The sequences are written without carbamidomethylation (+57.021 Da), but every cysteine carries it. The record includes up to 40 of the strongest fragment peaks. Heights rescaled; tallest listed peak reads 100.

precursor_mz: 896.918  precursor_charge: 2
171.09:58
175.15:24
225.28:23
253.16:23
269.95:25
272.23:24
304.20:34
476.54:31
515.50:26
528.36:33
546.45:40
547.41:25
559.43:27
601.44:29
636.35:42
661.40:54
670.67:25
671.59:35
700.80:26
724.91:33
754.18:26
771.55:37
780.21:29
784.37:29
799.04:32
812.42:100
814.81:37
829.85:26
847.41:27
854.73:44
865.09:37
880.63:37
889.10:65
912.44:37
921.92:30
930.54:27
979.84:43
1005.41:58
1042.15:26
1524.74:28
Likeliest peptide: VAVGDM(ox)SLDDLDELER - 0.99
Elemental formula: C73H121N19O31S | Intensity explained: 22% | Bond coverage: 8 of 15 | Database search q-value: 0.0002 | From protein: Dihydroxy-acid dehydratase (ilvD, A0A1P8QVI2) | Measured neutral mass: 1791.821 Da
Labelled peaks:
171.09:58 = b2
175.15:24 = y1
225.28:23 = n/a
253.16:23 = b3-NH3
269.95:25 = b3
272.23:24 = n/a
304.20:34 = y2
476.54:31 = n/a
515.50:26 = n/a
528.36:33 = n/a
546.45:40 = y4
547.41:25 = n/a
559.43:27 = y9++
601.44:29 = n/a
636.35:42 = n/a
661.40:54 = y5
670.67:25 = n/a
671.59:35 = n/a
700.80:26 = n/a
724.91:33 = n/a
754.18:26 = n/a
771.55:37 = n/a
780.21:29 = n/a
784.37:29 = n/a
799.04:32 = n/a
812.42:100 = n/a
814.81:37 = n/a
829.85:26 = n/a
847.41:27 = y15++
854.73:44 = n/a
865.09:37 = n/a
880.63:37 = n/a
889.10:65 = n/a
912.44:37 = n/a
921.92:30 = n/a
930.54:27 = n/a
979.84:43 = n/a
1005.41:58 = n/a
1042.15:26 = n/a
1524.74:28 = n/a

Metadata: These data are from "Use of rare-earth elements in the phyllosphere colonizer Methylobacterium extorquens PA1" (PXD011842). Organism: Methylorubrum extorquens PA1. Sample details: strain: PA1; material: bacterial cells. The enzyme used for digestion was trypsin. Spectra from Orbitrap Fusion, fragmentation method HCD. Fragment tolerance: 0.5 m/z.